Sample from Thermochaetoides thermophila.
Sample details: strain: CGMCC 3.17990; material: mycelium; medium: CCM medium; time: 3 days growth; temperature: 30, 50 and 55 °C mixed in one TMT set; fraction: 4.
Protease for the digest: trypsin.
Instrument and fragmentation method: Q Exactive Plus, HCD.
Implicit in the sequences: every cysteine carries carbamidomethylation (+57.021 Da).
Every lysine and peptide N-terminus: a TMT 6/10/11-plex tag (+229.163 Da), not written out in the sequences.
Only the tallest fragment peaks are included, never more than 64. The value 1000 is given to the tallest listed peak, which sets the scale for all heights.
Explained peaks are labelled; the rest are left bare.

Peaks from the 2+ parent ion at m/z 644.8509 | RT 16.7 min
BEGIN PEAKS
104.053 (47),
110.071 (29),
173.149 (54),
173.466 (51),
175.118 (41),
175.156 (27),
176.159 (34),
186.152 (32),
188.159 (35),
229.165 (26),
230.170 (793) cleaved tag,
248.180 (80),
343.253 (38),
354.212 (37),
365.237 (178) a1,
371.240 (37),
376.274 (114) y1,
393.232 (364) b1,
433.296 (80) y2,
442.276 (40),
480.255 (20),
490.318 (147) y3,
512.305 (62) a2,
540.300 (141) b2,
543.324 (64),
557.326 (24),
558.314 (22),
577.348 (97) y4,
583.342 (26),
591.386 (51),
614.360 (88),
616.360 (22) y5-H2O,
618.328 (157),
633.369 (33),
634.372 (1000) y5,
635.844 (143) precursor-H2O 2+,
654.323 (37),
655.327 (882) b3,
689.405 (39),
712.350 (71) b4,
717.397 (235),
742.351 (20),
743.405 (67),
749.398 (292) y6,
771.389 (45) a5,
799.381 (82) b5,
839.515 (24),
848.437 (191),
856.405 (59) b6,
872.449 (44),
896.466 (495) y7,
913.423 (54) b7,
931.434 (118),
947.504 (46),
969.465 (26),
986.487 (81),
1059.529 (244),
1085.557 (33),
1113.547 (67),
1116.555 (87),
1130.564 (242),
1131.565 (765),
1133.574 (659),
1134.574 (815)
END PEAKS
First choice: YFDGSGGK, probability 0.99
Mods: only the fixed ones; Chemical formula: C53[13C]8H91N11[15N]2O17; Precursor mass error: +0.6 ppm; Share of listed intensity explained: 51%; Cleavages seen: 7 of 7; Measured neutral mass: 1287.687 Da